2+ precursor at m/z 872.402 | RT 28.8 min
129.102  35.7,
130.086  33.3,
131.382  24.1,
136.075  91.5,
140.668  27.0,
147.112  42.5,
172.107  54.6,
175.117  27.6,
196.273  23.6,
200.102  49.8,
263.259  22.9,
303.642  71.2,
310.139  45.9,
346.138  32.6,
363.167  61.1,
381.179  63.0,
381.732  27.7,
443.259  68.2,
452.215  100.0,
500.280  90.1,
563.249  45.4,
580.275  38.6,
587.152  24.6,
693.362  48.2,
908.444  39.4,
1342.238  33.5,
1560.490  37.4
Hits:
1. QAYTGNNSSQIQAAM[Dioxidation]K, 0.85
2. anything else, 0.15
Elemental formula: C70H114N22O28S
Calculated mass: 1742.7894 Da
Explained intensity: 62%
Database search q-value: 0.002
Protein match: Mitochondrial import receptor subunit TOM70 (TOMM70, O94826)
Residues: 448-463
Organism: Homo sapiens
Order taken from the database: Q1-A2, T4-S8, S9-Q10
Identified fragments: y1-18 = 129.102 | y1-17 = 130.086 | imm(Y) = 136.075 | y1 = 147.112 | a2 = 172.107 | b2 = 200.102 | y2 = 310.139 | b3-17 = 346.138 | b3 = 363.167 | y3 = 381.179 | y4 = 452.215 | y5-17 = 563.249 | y5 = 580.275 | y6 = 693.362 | y8 = 908.444

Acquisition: Organisms in this study: Caenorhabditis elegans and Homo sapiens. The protein sample was treated with trypsin for digestion. Instrument = Q Exactive HF; fragmentation = HCD.